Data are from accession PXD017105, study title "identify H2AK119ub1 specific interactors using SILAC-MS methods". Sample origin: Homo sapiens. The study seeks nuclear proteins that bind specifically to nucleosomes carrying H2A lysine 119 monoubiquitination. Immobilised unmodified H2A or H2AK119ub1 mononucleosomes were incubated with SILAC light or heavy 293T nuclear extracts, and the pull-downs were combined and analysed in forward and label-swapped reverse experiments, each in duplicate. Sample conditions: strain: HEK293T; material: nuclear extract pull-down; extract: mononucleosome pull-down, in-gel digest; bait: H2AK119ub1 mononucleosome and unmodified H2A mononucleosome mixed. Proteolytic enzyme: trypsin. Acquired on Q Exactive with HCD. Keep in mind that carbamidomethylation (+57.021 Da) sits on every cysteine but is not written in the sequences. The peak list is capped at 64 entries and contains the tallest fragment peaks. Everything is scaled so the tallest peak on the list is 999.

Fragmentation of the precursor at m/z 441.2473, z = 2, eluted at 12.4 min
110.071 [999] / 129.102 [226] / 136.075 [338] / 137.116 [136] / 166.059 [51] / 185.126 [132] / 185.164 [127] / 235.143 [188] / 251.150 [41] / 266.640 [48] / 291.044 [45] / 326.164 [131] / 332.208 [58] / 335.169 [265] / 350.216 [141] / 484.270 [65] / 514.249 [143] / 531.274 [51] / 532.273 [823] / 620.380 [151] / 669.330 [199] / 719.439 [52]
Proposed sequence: VIHPYSR[+10.0083] (90%)
Modifications: a heavy SILAC label on R7
Formula: C34[13C]6H62N8[15N]4O10
Monoisotopic mass: 880.4795 Da
Matched intensity: 75%
Bonds covered: 3 of 6
Protein: Translation machinery-associated protein 16 (TMA16, Q96EY4)
Explained peaks: imm. H = 110.071, imm. Y = 136.075, y(1)+ = 185.126, a(2)+ = 185.164, int(IH) = 251.150, y(4)++ = 266.640, y(5)-H2O++ = 326.164, b(3)-H2O+ = 332.208, y(5)++ = 335.169, b(3)+ = 350.216, y(4)+ = 532.273, y(5)+ = 669.330